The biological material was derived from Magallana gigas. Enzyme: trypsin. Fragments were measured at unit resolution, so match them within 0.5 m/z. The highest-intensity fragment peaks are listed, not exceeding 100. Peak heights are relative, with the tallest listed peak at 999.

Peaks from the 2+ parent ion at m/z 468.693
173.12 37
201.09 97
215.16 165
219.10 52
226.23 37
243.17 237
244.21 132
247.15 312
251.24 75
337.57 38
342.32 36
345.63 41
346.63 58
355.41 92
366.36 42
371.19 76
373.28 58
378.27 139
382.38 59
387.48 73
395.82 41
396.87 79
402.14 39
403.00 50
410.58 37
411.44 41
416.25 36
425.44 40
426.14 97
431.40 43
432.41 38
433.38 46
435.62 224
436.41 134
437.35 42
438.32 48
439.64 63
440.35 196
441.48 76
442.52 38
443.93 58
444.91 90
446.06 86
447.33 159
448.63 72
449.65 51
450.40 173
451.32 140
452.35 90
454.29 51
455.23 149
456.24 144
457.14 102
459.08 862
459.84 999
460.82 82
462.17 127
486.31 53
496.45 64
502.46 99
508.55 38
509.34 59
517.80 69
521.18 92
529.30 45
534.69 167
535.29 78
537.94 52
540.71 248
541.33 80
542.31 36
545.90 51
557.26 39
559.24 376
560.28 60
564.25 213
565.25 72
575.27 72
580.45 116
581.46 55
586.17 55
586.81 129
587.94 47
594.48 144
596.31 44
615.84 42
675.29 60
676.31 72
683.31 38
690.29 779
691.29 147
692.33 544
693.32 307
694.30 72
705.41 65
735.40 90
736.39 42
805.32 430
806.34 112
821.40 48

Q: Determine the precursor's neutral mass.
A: 935.371 Da, from (m/z − 1.00728) × 2.

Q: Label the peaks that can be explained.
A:
mz,ion
373.28,y3
502.46,y4
559.24,y5
690.29,y6
805.32,y7
247.15,b2
378.27,b3
564.25,b5
226.23,y2-H2O
541.33,y5-H2O
675.29,b6-H2O
219.10,a2
459.84,prec-H2O++
560.28,y5 isotope
565.25,b5 isotope
691.29,y6 isotope
806.34,y7 isotope

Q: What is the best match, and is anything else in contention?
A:
1) MDMGEEPK [0.99]